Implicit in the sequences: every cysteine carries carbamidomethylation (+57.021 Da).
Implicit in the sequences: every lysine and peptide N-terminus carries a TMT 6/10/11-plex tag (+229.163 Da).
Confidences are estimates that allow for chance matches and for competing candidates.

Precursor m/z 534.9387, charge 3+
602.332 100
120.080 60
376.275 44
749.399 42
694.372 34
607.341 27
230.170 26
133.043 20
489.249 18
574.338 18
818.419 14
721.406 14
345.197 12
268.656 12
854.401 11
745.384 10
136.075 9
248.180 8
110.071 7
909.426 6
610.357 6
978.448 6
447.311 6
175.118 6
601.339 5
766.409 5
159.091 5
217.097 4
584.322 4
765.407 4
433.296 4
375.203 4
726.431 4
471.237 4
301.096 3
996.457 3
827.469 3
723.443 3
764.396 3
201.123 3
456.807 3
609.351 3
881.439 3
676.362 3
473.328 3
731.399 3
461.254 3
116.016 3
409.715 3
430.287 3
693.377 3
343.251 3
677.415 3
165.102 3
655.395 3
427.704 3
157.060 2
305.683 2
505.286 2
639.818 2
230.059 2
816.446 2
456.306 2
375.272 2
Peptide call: N[+0.9840]GSLFCSACK, probability 99%
PTMs: deamidation on N1; Precursor error: -0.3 ppm; Explained intensity: 74%; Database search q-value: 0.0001; From protein: Coronin (CORO1B, A0ABI8A6A9); Residues: 335-344
Peak labels: immonium F at 120.080 | immonium C(cam) at 133.043 | int. SL at 201.123 | whole tag at 230.170 | y2²⁺ at 268.656 | b1 at 345.197 | y1 at 376.275 | y5²⁺ at 427.704 | a3 at 461.254 | b3-H2O at 471.237 | b3 at 489.249 | a4 at 574.338 | b4-H2O at 584.322 | b4 at 602.332 | y3 at 607.341 | y4-H2O at 676.362 | y4 at 694.372 | a5 at 721.406 | b5 at 749.399 | y5 at 854.401 | a6 at 881.439 | b6 at 909.426 | b7-H2O at 978.448 | b7 at 996.457

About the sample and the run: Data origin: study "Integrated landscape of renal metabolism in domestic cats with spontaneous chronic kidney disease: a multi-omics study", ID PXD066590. The sample derives from Felis catus. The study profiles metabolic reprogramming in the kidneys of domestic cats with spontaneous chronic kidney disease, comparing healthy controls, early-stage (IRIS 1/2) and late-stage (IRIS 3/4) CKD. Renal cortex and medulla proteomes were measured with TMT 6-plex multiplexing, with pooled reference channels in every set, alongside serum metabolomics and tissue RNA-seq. The digestion used trypsin. The instrument used was Orbitrap Fusion Lumos.